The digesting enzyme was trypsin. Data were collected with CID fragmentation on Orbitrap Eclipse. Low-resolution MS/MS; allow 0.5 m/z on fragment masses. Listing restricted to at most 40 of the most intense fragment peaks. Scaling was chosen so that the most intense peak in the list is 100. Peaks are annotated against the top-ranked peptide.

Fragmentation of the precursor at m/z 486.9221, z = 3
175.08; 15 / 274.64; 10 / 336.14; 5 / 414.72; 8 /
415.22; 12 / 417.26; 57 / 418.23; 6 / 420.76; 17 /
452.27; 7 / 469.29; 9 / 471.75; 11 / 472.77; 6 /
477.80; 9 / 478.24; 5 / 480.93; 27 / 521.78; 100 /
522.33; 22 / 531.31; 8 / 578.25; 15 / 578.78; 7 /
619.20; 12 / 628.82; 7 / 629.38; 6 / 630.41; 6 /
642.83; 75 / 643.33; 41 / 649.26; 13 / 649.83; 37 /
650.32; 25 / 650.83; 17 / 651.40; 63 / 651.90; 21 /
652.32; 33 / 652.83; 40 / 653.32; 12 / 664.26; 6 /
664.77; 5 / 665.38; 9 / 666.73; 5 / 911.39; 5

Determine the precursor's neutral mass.
Result 1457.744 Da; calc: (m/z − 1.00728) × 3.

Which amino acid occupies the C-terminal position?
R (arginine).

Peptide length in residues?
It contains 9 residues.

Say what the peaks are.
ion	m/z
y1	175.08
b2++	274.64
y3	417.26
y3 M+1	418.23
b4++	420.76
precursor-H2O+++	480.93
b6++	521.78
b2-NH3	531.31
b7++	578.25
y5	619.20
b8++	642.83
y7	911.39

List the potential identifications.
(tmtpro)-SRYESDIER
Confidence: 99%
Runners-up: nothing close

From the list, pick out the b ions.
b2, b4, b6, b7 and b8.

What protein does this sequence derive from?
Putative secreted protein (KY5_2805, A0A291Q8M6), residues 158 to 166.

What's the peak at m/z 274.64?
Assignment for m/z 274.64: b2++, i.e. the first 2 residues (SR), charge 2+.

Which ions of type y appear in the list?
y1, y3, y5 and y7.